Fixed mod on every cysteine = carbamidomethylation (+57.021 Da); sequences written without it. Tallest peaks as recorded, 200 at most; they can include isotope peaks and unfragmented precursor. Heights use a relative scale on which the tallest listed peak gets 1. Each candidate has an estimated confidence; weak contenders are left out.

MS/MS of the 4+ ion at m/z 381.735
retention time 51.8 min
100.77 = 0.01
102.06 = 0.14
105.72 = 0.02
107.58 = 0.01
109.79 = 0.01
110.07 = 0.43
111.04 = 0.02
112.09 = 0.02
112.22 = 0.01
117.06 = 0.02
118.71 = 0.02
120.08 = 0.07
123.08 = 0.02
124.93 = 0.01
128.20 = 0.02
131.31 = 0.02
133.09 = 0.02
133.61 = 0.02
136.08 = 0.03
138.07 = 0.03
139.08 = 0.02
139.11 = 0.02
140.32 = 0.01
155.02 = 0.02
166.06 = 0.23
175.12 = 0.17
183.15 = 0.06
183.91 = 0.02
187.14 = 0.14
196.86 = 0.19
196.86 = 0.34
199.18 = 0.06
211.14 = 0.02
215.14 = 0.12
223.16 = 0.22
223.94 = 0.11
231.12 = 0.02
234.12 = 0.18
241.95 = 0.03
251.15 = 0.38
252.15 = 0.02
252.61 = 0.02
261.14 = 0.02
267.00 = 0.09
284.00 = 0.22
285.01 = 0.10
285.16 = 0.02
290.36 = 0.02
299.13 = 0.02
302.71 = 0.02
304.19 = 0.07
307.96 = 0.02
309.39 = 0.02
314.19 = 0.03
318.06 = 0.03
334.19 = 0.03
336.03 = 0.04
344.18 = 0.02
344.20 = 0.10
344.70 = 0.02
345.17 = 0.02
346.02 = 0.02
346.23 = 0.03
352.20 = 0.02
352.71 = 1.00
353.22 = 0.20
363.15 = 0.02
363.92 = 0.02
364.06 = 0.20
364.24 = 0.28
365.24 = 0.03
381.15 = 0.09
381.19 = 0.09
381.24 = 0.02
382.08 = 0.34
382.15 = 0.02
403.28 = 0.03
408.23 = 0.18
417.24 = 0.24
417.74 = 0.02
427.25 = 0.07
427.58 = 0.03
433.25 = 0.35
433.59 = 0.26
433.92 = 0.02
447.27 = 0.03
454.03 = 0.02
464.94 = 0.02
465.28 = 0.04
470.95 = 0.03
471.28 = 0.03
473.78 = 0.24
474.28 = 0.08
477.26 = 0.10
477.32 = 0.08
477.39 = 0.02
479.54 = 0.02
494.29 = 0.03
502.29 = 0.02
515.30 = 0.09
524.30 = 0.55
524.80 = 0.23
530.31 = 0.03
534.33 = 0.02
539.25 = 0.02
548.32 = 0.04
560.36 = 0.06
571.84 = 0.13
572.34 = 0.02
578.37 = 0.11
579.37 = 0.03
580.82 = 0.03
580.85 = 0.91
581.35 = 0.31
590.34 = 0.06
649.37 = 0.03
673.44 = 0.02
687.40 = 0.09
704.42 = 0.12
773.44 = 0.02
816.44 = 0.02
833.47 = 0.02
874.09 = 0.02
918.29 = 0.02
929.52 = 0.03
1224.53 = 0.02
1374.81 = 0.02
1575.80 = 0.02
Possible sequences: {"LIHITIEPLYRR": "firm"}
Mods: none
Formula: C71H118N20O17
Theoretical neutral mass: 1522.8984 Da
Protein match: THO complex subunit 2 (THOC2, Q8NI27)
Species: Homo sapiens
Order taken from the database: Y10-R11
Matched peaks:
102.06 imm E
110.07 imm H
112.09 imm R-NH3
136.08 imm Y
175.12 y1
183.15 int. PL-CO
187.14 int. IT-CO
199.18 a2
211.14 int. PL
215.14 int. IT
223.16 int. IH-CO
251.15 int. IH
252.15 int. IH isotope
304.19 y4 2+
314.19 y2-NH3
334.19 int. HIT-H2O
344.18 int. TIE
344.20 y5-NH3 2+
344.70 y5-NH3 2+ isotope
352.20 int. HIT
352.71 y5 2+
353.22 y5 2+ isotope
364.24 b3
365.24 b3 isotope
408.23 y6-H2O 2+
417.24 y6 2+
417.74 y6 2+ isotope
433.25 y10 3+
433.59 y10 3+ isotope
433.92 y10 3+ 2nd isotope
465.28 int. IHIT
470.95 y11 3+
471.28 y11 3+ isotope
473.78 y7 2+
474.28 y7 2+ isotope
477.26 y3-NH3
477.32 b4
494.29 y3
515.30 y8-H2O 2+
524.30 y8 2+
524.80 y8 2+ isotope
530.31 int. PLYR
560.36 b5-H2O
571.84 y9-H2O 2+
572.34 y9-H2O 2+ isotope
578.37 b5
579.37 b5 isotope
580.85 y9 2+
581.35 y9 2+ isotope
590.34 y4-NH3
649.37 y10 2+
673.44 b6-H2O
687.40 y5-NH3
704.42 y5
816.44 y6-NH3
833.47 y6
929.52 y7-NH3

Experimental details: Sample from Homo sapiens. Peptides were generated by digestion with trypsin. These are HCD spectra.